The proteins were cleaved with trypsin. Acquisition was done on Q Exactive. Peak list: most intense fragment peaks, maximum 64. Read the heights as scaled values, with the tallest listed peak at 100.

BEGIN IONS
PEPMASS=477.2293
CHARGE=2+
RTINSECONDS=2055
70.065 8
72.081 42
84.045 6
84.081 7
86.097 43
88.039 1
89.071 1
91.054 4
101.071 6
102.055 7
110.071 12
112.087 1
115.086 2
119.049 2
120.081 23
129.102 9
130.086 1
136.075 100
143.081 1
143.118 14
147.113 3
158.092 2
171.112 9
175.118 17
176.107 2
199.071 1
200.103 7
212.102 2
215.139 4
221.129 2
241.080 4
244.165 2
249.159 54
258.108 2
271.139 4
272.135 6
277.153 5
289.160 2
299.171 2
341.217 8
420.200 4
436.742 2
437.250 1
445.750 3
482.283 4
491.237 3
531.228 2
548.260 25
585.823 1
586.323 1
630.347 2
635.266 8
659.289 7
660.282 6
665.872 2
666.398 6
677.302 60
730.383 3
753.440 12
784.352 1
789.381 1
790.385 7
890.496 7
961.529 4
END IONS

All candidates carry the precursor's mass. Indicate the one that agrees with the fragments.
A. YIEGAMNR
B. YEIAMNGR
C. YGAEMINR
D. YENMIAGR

A

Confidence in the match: high, 99%
Fragment annotation: y1 at 175.12 | y2 at 289.16 | y3 at 420.20 | y4 at 491.24 | y5 at 548.26 | y6 at 677.30 | y7 at 790.39 | b2 at 277.15 | y1-NH3 at 158.09 | y2-NH3 at 272.14 | y5-NH3 at 531.23 | y6-H2O at 659.29 | a2 at 249.16 | EGA internal at 258.11 | imm E-H2O at 84.05 | imm L/I at 86.10 | imm E at 102.06 | imm R-NH3 at 112.09 | imm Y at 136.08